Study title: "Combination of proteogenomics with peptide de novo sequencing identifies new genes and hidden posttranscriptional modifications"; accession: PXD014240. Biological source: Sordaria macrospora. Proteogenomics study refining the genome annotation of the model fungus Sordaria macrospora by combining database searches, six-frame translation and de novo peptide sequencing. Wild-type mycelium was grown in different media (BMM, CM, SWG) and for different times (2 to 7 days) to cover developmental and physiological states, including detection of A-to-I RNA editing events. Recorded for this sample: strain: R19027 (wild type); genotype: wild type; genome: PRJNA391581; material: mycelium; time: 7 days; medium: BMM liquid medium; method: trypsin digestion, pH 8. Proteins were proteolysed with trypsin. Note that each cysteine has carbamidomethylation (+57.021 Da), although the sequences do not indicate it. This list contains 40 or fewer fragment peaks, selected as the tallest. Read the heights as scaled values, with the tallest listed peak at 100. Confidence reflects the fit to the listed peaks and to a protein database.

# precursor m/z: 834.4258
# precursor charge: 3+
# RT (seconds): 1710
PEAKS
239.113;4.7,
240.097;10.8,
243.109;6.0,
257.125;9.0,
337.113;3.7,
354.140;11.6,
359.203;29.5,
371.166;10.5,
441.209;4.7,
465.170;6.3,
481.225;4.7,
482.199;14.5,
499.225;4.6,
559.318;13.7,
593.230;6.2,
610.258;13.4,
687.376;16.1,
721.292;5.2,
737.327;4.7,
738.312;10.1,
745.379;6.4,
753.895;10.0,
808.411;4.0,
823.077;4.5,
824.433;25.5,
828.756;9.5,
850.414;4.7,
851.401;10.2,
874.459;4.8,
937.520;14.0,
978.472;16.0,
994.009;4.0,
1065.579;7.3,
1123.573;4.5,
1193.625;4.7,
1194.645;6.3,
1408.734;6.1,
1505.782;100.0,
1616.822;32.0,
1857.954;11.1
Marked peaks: 1505.78 = y13 | 1616.82 = y14-NH3 | 359.20 = y3 | 824.43 = y7 | 687.38 = y6 | 978.47 = b8-H2O | 482.20 = b4-NH3 | 937.52 = y8 | 559.32 = y5 | 610.26 = b5-NH3 | 354.14 = b3-NH3 | 1857.95 = y16-NH3 | 240.10 = b2-NH3 | 371.17 = b3 | 851.40 = b7-NH3 | 738.31 = b6-NH3 | 828.76 = prec-NH3³⁺ | 257.13 = b2 | 1065.58 = y9 | 1408.73 = y12 | 243.11 = int(QN) | 737.33 = b6-H2O | 850.41 = b7-H2O | 441.21 = int(QPSQ) | 239.11 = b2-H2O | 499.23 = b4 | 808.41 = y14-H2O²⁺
Proposed peptide: QQNQQQLQPSQQQLHQSLPSR
Est. probability: 99%
PTMs: none | Theoretical neutral mass: 2500.2531 Da | Mass error: +1.0 ppm | Share of listed intensity explained: 85% | Bonds covered: 11 of 20 | From protein: Spermatogenesis-associated protein 20-like TRX domain-containing protein (SMACR_06007, A0A8S8ZDQ0) | Protein positions: 25-45 | Organism: Sordaria macrospora | Observed mass: 2500.256 Da | Residues whose order the peaks leave open: Q5-Q8, S10-Q12, S17-L18, P19-R21